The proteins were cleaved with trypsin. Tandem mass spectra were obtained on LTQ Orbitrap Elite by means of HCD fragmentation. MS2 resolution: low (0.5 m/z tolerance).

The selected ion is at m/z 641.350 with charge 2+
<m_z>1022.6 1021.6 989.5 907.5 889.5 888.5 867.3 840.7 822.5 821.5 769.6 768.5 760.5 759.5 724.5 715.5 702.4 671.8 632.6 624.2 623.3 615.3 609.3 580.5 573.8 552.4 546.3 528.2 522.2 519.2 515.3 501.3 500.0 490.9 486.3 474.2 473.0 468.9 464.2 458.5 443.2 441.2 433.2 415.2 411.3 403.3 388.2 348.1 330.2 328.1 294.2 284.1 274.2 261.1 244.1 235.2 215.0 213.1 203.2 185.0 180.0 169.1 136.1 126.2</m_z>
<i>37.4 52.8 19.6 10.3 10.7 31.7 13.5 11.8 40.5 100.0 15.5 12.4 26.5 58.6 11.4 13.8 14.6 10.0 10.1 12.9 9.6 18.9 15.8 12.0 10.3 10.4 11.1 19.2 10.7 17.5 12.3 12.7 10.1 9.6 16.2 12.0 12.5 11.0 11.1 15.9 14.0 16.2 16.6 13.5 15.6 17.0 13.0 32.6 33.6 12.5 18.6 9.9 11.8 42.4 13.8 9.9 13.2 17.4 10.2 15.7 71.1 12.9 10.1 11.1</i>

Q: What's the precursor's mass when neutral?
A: 1280.685 Da, calculated as (m/z − 1.00728) × 2.

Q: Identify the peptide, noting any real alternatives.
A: IM[Oxidation]SIPTVMVFK 0.99

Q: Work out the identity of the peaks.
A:
261.1	b(2)
294.2	y(2)
330.2	b(3)-H2O
348.1	b(3)
411.3	y(7)²⁺
433.2	a(4)
443.2	b(4)-H2O
623.3	y(5)
632.6	precursor-H2O²⁺
724.5	y(6)
821.5	y(7)
822.5	y(7) M+1
1021.6	y(9)
1022.6	y(9) M+1

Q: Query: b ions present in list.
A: b2 and b3.